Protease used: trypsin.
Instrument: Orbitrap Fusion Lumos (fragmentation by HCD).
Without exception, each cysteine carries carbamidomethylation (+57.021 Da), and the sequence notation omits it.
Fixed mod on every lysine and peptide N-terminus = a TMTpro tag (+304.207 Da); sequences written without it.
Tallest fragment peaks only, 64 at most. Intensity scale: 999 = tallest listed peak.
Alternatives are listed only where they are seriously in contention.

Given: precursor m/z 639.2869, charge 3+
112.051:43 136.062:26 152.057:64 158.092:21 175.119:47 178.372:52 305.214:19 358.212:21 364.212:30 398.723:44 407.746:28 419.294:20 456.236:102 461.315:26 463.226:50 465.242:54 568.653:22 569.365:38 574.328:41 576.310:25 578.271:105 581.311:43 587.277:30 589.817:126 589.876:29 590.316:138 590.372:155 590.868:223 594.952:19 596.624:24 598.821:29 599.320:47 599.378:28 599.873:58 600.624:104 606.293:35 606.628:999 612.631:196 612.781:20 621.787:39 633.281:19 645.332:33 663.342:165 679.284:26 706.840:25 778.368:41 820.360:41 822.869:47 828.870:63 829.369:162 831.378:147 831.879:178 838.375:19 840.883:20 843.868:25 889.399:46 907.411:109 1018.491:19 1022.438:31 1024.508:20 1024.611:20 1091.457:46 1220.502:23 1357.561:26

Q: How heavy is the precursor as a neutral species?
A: Neutral mass = 3 × (m/z − 1.00728) = 1914.839 Da.

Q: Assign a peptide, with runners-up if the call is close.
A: RHES(+79.97)DEDSLGSSGR (99%)

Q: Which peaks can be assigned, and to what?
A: 175.119 (y1), 463.226 (y5), 576.310 (y6), 663.342 (y7), 778.368 (y8), 907.411 (y9), 1022.438 (y10), 461.315 (b1), 364.212 (b3++), 158.092 (y1-NH3), 645.332 (y7-H2O), 889.399 (y9-H2O), 1091.457 (y11-H3PO4), 1220.502 (y12-H3PO4), 1357.561 (y13-H3PO4), 679.284 (y13-H3PO4++), 398.723 (b4-H3PO4++), 456.236 (b5-H3PO4++), 578.271 (b7-H3PO4++), 621.787 (b8-H3PO4++), 706.840 (b10-H3PO4++), 606.628 (precursor-H3PO4+++), 633.281 (precursor-H2O+++), 305.214 (tag ion)